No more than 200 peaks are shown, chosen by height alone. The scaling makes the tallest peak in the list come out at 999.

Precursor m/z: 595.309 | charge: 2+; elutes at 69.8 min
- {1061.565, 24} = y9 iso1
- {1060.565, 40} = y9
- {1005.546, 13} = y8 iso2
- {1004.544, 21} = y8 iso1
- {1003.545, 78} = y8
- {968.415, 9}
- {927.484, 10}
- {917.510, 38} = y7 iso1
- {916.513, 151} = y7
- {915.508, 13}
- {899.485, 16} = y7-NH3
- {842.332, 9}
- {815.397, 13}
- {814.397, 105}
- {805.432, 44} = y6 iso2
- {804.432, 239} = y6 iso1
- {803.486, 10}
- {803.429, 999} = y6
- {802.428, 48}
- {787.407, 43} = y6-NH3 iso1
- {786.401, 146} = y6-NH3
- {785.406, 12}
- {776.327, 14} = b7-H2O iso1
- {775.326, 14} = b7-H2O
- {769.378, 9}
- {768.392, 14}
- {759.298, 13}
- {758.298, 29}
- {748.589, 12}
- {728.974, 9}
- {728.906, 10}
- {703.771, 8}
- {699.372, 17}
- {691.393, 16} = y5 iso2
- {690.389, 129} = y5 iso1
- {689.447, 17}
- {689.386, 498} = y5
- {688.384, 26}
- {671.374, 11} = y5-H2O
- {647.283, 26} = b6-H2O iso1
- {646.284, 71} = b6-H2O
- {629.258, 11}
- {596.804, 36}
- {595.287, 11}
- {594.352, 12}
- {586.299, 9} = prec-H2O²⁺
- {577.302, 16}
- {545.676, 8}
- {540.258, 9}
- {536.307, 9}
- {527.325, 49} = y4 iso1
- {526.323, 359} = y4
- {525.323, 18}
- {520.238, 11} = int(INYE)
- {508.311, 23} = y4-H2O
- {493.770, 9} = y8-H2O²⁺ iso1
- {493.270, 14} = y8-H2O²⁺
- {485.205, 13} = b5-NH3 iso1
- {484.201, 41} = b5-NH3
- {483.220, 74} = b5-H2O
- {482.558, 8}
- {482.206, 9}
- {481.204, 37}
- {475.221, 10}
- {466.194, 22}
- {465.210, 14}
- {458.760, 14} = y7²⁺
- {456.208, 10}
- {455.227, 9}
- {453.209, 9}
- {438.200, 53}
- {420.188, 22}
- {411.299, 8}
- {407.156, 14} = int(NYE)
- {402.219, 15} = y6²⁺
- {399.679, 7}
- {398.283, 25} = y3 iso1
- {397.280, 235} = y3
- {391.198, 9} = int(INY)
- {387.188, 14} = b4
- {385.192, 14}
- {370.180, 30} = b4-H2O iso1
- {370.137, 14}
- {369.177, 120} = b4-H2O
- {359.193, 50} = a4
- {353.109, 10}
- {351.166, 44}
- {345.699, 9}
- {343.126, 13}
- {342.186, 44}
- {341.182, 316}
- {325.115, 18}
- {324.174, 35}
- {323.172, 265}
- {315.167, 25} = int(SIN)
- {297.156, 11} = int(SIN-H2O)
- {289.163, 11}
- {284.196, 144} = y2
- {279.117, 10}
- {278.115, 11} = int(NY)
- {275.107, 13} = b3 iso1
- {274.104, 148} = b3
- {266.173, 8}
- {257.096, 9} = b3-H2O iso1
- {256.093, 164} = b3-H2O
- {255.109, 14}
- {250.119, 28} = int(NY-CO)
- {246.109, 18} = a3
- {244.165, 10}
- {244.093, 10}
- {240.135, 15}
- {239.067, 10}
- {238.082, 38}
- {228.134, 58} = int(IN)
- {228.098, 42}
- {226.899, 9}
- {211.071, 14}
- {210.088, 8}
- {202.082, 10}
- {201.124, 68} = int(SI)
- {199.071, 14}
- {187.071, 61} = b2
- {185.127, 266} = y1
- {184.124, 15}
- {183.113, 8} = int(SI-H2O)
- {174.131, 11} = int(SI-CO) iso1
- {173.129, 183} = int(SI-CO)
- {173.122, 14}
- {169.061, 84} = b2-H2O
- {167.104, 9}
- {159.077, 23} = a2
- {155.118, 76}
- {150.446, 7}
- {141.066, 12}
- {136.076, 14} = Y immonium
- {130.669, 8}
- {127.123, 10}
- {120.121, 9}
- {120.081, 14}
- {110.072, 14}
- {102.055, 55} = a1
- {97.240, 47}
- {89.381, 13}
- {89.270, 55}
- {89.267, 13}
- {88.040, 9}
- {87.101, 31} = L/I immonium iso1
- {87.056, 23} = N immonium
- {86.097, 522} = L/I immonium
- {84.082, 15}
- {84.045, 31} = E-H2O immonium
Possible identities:
1) EGSINYELVR(+10.01) [near certain]
PTMs: a heavy SILAC label on R10
Elemental formula: C45[13C]6H82N10[15N]4O18
Theoretical neutral mass: 1188.6014 Da
Matched intensity: 73%
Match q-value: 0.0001
Measured neutral mass: 1188.603 Da
Order taken from the database: none

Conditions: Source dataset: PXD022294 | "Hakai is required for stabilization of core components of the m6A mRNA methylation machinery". Species of origin: Drosophila melanogaster. The sample: strain: S2R+; material: cells; silac mix: Hakai knockdown (heavy) vs lacZ control knockdown (light), forward. Proteins were subjected to digestion with trypsin. Instrument: Q Exactive Plus (fragmentation by HCD).